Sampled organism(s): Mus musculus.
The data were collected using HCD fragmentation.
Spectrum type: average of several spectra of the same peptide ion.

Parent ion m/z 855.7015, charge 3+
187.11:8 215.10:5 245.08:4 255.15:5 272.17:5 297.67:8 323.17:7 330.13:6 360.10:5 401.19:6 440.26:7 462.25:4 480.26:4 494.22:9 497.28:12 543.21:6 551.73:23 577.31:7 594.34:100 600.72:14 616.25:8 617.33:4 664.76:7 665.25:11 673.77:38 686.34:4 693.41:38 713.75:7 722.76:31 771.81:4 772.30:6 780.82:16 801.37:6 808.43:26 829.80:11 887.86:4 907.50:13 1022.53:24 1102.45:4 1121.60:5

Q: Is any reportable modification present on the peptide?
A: Yes. What should be reported: an iTRAQ 4-plex tag on the N-terminus and phosphorylation on S5.

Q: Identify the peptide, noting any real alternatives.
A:
1. [iTRAQ4plex]-TFSHS[Phospho]DGEDEDVDVDVPGPAPR (probable)
2. [iTRAQ4plex]-T[Phospho]FSHSDGEDEDVDVDVPGPAPR (outside chance)
3. [iTRAQ4plex]-TFS[Phospho]HSDGEDEDVDVDVPGPAPR (outside chance)

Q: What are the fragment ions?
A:
187.11 → int(DV-CO)
215.10 → int(DV)
245.08 → int(ED)
255.15 → y2-NH3
272.17 → y2
297.67 → y6++
323.17 → int(PGPA)
330.13 → int(DVD)
360.10 → int(DED)
401.19 → b6-H3PO4++
440.26 → y4
462.25 → b3-H2O
480.26 → b3
494.22 → b8-H3PO4++
497.28 → y5
543.21 → b8++
551.73 → b9-H3PO4++
577.31 → y6-NH3
594.34 → y6
600.72 → b9++
616.25 → b10-H3PO4++
673.77 → b11-H3PO4++
686.34 → b5-H3PO4
693.41 → y7
713.75 → b11-H2O++
722.76 → b11++
780.82 → b13-H3PO4++
801.37 → b6-H3PO4
808.43 → y8
829.80 → b13++
887.86 → b15-H3PO4++
907.50 → y9
1022.53 → y10
1102.45 → b9-H3PO4
1121.60 → y11

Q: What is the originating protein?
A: High affinity cAMP-specific and IBMX-insensitive 3',5'-cyclic phosphodiesterase 8A (Pde8a, O88502), residues 14 to 35.